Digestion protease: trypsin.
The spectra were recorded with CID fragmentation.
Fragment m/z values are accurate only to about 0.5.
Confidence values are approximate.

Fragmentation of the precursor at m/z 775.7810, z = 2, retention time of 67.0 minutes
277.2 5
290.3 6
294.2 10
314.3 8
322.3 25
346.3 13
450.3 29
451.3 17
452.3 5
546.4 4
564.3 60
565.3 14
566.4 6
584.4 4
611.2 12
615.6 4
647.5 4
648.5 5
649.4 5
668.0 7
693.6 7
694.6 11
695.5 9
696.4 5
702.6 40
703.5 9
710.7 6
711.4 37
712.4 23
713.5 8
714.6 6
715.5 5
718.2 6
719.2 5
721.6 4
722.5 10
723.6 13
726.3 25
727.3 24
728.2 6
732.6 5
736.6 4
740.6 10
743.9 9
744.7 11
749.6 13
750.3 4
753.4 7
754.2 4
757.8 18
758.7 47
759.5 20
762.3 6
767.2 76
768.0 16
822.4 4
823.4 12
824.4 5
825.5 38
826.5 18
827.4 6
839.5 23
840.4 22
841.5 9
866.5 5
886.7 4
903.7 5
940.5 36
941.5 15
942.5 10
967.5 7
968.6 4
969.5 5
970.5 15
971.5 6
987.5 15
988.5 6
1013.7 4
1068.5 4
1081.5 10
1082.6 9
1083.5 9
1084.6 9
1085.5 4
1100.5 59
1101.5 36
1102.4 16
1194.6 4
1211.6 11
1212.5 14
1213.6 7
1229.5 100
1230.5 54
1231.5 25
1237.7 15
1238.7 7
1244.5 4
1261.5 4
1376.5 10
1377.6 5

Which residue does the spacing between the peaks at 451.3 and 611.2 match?
Between the peaks lies a gap of 159.9, matching cysteine (C) with carbamidomethylation, for which the residue mass is 160.0.

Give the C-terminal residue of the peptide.
R, that is, arginine.

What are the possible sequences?
FC(pam)EC(cam)DNFNC(cam)DR [strong, 90%]

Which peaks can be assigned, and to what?
1229.5 [y9], 767.2 [precursor-H2O++], 564.3 [y4], 1100.5 [y8], 1230.5 [y9 isotope], 702.6 [y10++], 825.5 [y6], 711.4 [y5], 940.5 [y7], 450.3 [y3], 726.3 [b5], 322.3 [b2], 826.5 [y6 isotope], 451.3 [b3], 987.5 [b7], 941.5 [y7 isotope], 970.5 [b7-NH3], 1212.5 [y9-NH3], 565.3 [y4 isotope], 823.4 [b6-NH3], 611.2 [b4], 294.2 [a2], 1376.5 [b10], 1083.5 [b8-H2O or y8-NH3], 1213.6 [y9-NH3 isotope], 971.5 [b7-NH3 isotope], 988.5 [b7 isotope], 290.3 [y2], 824.4 [b6-NH3 isotope], 1377.6 [b10 isotope], 969.5 [b7-H2O], 452.3 [b3 isotope], 822.4 [b6-H2O], 546.4 [y4-H2O], 1244.5 [b9-NH3], 1261.5 [b9]

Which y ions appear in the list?
y2, y3, y4, y5, y6, y7, y8, y9 and y10.

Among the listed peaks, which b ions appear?
b2, b3, b4, b5, b7, b9 and b10.

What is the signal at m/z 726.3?
m/z 726.3 is labelled b5, which refers to the first 5 residues (FCECD), charge 1+.